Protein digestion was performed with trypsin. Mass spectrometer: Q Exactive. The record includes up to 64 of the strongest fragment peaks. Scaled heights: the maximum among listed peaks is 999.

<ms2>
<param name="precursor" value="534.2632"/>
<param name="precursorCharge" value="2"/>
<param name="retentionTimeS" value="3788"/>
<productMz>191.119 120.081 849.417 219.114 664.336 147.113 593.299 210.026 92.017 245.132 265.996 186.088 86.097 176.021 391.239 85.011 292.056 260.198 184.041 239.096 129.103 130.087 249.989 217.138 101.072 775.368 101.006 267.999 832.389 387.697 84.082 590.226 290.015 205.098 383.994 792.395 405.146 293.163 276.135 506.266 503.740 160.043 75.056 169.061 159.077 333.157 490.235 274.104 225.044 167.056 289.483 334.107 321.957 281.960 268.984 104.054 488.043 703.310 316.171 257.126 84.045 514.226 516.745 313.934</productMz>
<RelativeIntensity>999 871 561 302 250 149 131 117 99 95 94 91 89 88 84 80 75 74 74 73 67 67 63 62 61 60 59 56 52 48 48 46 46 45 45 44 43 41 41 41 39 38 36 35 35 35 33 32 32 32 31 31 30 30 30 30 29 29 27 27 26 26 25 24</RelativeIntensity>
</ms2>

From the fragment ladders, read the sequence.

The precursor ion at m/z 534.2632 carries charge 2+, so its neutral mass is 1066.512 Da.

The y series is read from the C-terminus and starts from water plus a proton (19.018):
y1 147.113: +128.095 = K
y2 260.198: +113.085 = L/I
y3 391.239: +131.041 = M
y4 506.266: +115.027 = D
y5 593.299: +87.033 = S
y6 664.336: +71.037 = A
y7 792.395: +128.059 = Q
y8 849.417: +57.022 = G
Remaining mass between the last y ion and MH+: 218.10 = a gap (could be A + F, in either order)

Here is the b series, read from the N-terminus and starting from a proton (1.007):
b2 219.114: +218.107 = a gap (could be A + F, in either order)
b3 276.135: +57.021 = G

The steps fix <gap 218.107>GQASDMLK, where a mass stands for residues that they leave open. Read L as L or I.

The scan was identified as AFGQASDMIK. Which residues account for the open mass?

AF weighs 218.106, for the gap of 218.107.
Total: 1066.512 Da calculated, 1066.512 Da from the precursor.

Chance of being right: 99%
Ion assignments: y1+ 147.113, y2+ 260.198, y3+ 391.239, y4+ 506.266, y5+ 593.299, y6+ 664.336, y7+ 792.395, y8+ 849.417, b2+ 219.114, b3+ 276.135, y1-H2O+ 129.103, y1-NH3+ 130.087, y7-NH3+ 775.368, y7-H2O++ 387.697, y8-NH3+ 832.389, y9-NH3++ 490.235, a2+ 191.119, int. AS 159.077, int. GQ 186.088, int. FG 205.098, int. MI-CO 217.138, int. MI 245.132, int. GQA 257.126, int. ASD 274.104, int. FGQ 333.157, int. SDM 334.107, int. ASDM 405.146, imm. Q-NH3 84.045, imm. K-NH3 84.082, imm. L/I 86.097, imm. Q 101.072, imm. M 104.054, imm. F 120.081